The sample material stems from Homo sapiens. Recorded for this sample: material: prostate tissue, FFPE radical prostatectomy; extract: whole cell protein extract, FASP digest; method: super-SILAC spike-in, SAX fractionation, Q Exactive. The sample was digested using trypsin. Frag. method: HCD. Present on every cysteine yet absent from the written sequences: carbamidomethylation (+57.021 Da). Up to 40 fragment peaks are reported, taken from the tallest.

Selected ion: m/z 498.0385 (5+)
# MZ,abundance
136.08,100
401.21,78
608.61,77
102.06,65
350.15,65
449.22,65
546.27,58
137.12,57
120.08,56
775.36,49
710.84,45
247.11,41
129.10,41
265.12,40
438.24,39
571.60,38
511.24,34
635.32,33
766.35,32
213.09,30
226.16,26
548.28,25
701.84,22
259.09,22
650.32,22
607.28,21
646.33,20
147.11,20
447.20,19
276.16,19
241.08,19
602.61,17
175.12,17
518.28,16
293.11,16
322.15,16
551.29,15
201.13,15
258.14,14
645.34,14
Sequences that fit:
* YWVPVEYEEEEKKEDKEEK | 0.99
Modifications: none
Chemical formula: C112H164N24O40
Precursor mass error: +1.0 ppm
Share of listed intensity explained: 55%
Protein: Protein flightless-1 homolog (FLII, Q13045)
Position in protein: 940-958
Taxon: Homo sapiens
Neutral mass: 2485.156 Da
Fragment assignments: 102.06 [imm E] | 129.10 [y1-H2O+] | 136.08 [imm Y] | 147.11 [y1+] | 241.08 [internal EE-H2O] | 258.14 [y2-H2O+] | 259.09 [internal EE] | 265.12 [internal EY-CO] | 276.16 [y2+] | 293.11 [internal EY] | 322.15 [a2+] | 350.15 [b2+] | 449.22 [b3+] | 518.28 [a4+] | 546.27 [b4+] | 571.60 [y13+++] | 645.34 [b5+] | 701.84 [y11-H2O++] | 710.84 [y11++] | 766.35 [y12-H2O++] | 775.36 [y12++]